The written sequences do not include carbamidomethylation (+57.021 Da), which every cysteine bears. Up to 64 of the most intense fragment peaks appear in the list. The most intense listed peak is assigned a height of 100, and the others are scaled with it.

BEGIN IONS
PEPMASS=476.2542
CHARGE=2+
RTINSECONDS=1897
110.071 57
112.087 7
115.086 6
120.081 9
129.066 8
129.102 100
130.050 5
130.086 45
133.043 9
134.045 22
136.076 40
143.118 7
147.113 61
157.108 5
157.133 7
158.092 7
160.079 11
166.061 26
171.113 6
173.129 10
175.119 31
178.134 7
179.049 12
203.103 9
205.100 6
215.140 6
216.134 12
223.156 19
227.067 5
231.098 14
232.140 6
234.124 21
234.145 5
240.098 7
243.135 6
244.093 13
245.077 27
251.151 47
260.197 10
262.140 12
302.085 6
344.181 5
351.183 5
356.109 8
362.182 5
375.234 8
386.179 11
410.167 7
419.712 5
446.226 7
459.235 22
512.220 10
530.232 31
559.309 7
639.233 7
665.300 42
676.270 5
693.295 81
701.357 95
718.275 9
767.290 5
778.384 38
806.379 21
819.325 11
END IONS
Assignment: LHPNDTVR [45%]; alternatively IHPNDTVR [45%]
I/L variants: identical fragment masses.
Neutral mass: 950.494 Da
Identified fragments (top candidate): y6 at 701.357, imm(H) at 110.071, b2 at 251.151, y1 at 175.119, a2 at 223.156, y3 at 375.234, imm(R-NH3) at 112.087, y1-NH3 at 158.092, y7²⁺ at 419.712, y6²⁺ at 351.183, y1-H2O at 157.108

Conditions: Protease for the digest: trypsin. Instrument and fragmentation method: Orbitrap Exploris 480, HCD.